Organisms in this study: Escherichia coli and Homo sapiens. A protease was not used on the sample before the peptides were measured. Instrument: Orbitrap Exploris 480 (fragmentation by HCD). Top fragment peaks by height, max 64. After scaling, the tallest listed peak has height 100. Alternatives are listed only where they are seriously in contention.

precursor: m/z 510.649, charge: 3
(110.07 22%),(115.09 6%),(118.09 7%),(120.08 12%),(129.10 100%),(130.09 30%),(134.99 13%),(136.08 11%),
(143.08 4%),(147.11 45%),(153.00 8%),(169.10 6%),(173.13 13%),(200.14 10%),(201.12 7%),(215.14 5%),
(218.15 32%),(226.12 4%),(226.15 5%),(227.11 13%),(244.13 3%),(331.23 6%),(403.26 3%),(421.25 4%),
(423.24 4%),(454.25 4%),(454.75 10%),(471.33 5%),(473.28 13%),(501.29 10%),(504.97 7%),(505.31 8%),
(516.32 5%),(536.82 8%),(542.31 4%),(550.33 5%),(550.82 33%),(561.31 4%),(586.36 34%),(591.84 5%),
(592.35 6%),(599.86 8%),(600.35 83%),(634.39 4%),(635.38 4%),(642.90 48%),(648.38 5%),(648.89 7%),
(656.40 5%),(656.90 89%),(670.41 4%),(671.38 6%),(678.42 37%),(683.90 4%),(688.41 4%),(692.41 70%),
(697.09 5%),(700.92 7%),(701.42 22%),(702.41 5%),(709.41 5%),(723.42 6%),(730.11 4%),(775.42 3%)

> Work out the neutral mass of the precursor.
Applying (m/z − 1.00728) × 3 yields 1528.925 Da.

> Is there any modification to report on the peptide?
None.

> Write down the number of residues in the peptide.
It contains 13 residues.

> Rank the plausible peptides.
#1 RYQLQRGVVVLAK (99%)

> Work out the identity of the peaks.
| m/z | ion |
|---|---|
| 147.11 | y1 |
| 218.15 | y2 |
| 331.23 | y3 |
| 561.31 | b4 |
| 423.24 | b6 2+ |
| 501.29 | b8 2+ |
| 550.82 | b9 2+ |
| 600.35 | b10 2+ |
| 656.90 | b11 2+ |
| 692.41 | b12 2+ |
| 129.10 | y1-H2O |
| 130.09 | y1-NH3 |
| 200.14 | y2-H2O |
| 201.12 | y2-NH3 |
| 542.31 | b9-NH3 2+ |
| 591.84 | b10-NH3 2+ |
| 648.38 | b11-NH3 2+ |
| 683.90 | b12-NH3 2+ |
| 504.97 | precursor-NH3 3+ |
| 136.08 | Imm-Y |
| 505.31 | precursor-NH3 3+ M+1 |
| 592.35 | b10-NH3 2+ M+1 |